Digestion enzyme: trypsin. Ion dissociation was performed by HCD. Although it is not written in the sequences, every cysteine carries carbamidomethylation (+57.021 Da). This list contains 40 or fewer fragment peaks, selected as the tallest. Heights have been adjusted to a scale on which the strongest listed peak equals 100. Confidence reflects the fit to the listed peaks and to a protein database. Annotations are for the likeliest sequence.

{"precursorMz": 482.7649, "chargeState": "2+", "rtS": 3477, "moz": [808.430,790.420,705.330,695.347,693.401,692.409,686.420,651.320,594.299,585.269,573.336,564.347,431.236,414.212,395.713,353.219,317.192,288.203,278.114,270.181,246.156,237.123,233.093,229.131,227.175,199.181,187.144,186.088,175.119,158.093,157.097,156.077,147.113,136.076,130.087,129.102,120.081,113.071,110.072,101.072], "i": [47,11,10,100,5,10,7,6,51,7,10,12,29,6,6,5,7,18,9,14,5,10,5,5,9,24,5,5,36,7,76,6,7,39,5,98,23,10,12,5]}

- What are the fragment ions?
  y6 695.35; a1 129.10; b1 157.10; y5 594.30; y7 808.43; imm Y 136.08; y1 175.12; y4 431.24; b2 270.18; int. YN 278.11; y1-17 158.09; y3 317.19; y7-18^2 395.71; y4-17 414.21; y2 246.16; y2-17 229.13; int. NA 186.09; b3-18 353.22

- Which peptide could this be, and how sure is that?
  [Carbamyl]-LLTYNAAR
Chance of being right: 0.99

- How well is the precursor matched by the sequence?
  Calc. m/z 482.7642, error +1.5 ppm.

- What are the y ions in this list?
  y1, y2, y3, y4, y5, y6 and y7.